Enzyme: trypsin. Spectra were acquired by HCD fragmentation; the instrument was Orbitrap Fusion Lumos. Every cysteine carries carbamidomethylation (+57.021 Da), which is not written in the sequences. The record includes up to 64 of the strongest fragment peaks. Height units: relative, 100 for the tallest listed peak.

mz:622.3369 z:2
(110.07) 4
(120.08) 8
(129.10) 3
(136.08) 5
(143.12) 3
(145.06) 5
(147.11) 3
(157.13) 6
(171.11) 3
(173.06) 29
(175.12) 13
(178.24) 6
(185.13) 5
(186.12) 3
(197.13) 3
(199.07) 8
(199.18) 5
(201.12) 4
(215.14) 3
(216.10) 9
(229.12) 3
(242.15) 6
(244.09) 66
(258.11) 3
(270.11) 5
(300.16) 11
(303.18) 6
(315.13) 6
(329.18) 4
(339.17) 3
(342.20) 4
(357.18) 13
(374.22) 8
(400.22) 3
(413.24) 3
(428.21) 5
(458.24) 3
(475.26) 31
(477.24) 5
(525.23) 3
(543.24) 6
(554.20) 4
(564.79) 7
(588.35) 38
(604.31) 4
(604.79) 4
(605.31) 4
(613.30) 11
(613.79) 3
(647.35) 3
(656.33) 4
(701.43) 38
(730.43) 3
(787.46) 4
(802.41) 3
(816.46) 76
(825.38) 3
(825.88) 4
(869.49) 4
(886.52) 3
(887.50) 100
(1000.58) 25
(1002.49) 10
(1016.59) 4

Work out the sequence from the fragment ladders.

A precursor at m/z 622.3369 with charge 2+ means a neutral mass of 1242.659 Da.

y series from the C-terminal end, starting value H2O + H+ (19.018):
y1 175.12: +156.10 = R
y? 303.18: +128.06 = a gap that fits Q, or A + G (order open)
y? 374.22: +71.04 = A
y? 475.26: +101.04 = T
y? 588.35: +113.09 = L/I
y? 701.43: +113.08 = L/I
y? 816.46: +115.03 = D
y? 887.50: +71.04 = A
y? 1000.58: +113.08 = L/I
Interval from the last y ion to the full peptide (MH+): 243.09 = a gap that fits D + Q, or E + N, or G + W (order open)

b series, read from the N-terminus, beginning at a proton (1.007):
b2 173.06: +172.05 = a gap that fits D + G (order open)
b3 244.09: +71.03 = A
b4 357.18: +113.09 = L/I
b5 428.21: +71.03 = A
b6 543.24: +115.03 = D
b7 656.33: +113.09 = L/I

The steps fix [172.05 Da]ALADLLTA[128.06 Da]R, where a mass stands for residues that they leave open. L stands for leucine or isoleucine, which have the same mass.

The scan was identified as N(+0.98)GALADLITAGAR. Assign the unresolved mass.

172.05 = N(+0.98)G (calculated 172.048)
128.06 = GA (calculated 128.059)
Peptide mass: 1242.657 Da (calculated).

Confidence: 99%
Fragment ions: 887.50 y9; 816.46 y8; 244.09 b3; 701.43 y7; 588.35 y6; 475.26 y5; 173.06 b2; 1000.58 y10; 357.18 b4; 175.12 y1; 300.16 internal LAD; 216.10 a3; 374.22 y4; 157.13 internal AL-CO; 242.15 internal GAL; 303.18 y3; 543.24 b6; 185.13 internal AL; 145.06 a2; 428.21 b5; 869.49 y9-H2O; 656.33 b7; 342.20 internal DLI; 201.12 internal DL-CO; 329.18 a4; 400.22 y8-NH3(2+); 458.24 y5-NH3; 229.12 internal DL; 215.14 internal IT; 197.13 internal IT-H2O; 413.24 internal LADL; 525.23 b6-H2O; 339.17 b4-H2O